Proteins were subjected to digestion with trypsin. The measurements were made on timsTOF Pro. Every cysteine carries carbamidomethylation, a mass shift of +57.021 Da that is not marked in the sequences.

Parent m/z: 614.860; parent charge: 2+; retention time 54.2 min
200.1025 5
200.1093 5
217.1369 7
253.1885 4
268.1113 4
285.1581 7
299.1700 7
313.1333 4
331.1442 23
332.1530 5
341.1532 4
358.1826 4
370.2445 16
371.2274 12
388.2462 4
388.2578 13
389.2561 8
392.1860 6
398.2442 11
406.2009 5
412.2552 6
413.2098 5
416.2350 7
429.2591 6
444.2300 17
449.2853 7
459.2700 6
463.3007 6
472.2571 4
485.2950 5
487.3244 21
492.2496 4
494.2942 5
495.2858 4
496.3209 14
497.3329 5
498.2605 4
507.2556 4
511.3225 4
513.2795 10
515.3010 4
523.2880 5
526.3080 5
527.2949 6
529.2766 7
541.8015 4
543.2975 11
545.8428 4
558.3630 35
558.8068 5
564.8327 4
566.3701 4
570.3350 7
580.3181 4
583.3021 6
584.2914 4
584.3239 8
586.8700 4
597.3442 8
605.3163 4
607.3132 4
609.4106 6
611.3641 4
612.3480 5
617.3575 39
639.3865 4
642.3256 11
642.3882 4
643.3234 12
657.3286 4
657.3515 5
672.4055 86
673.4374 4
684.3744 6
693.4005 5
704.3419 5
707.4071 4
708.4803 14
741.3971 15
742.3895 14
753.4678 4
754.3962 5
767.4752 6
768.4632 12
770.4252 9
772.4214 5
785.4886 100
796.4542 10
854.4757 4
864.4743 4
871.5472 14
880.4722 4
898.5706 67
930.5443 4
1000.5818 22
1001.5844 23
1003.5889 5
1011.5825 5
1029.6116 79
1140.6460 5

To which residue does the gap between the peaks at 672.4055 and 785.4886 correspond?
The separation is 113.0831, consistent with leucine or isoleucine (L/I) at residue mass 113.0841.

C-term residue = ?
K, lysine.

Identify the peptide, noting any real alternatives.
AQMLINAVQLK (near certain)

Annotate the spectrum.
785.4886 y7, 672.4055 y6, 1029.6116 y9, 898.5706 y8, 558.3630 y5, 331.1442 b3, 487.3244 y4, 444.2300 b4, 370.2445 y3-H2O, 742.3895 b7, 388.2578 y3, 371.2274 y3-NH3, 768.4632 y7-NH3, 299.1700 internal INA, 416.2350 a4, 285.1581 internal NAV, 412.2552 internal LINA, 1140.6460 y10-NH3, 200.1025 b2, 472.2571 internal MLIN, 515.3010 y9^2+, 313.1333 b3-H2O

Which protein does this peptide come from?
Intraflagellar transport protein 81 homolog (JYZ213_LOCUS31504, A0A818HBA3, Adineta steineri), residues 576 to 586; it is shared, with other genes numbering 4.

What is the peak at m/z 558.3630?
m/z 558.3630 is due to y5, that is, the last 5 residues (AVQLK), charge 1+.

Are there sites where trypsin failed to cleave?
Zero.